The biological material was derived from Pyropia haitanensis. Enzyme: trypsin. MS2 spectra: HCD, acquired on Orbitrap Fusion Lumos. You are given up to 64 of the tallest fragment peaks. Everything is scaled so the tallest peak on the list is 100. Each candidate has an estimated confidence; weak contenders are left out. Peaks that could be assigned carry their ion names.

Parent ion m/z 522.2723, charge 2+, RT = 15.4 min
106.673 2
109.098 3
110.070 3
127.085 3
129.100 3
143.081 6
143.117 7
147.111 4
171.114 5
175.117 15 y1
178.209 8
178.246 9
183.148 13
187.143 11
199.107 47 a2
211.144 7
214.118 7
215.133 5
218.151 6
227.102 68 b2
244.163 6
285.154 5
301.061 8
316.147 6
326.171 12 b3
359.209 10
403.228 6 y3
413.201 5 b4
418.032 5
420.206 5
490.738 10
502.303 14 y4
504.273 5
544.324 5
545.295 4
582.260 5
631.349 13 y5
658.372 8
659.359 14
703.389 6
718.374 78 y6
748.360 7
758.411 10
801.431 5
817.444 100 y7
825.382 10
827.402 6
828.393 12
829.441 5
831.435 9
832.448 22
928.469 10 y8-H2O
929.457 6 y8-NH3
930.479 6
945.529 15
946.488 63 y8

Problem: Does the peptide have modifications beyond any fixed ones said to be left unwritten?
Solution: No, none to report.

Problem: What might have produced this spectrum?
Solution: PEVSEVVER
Chance of being right: 0.99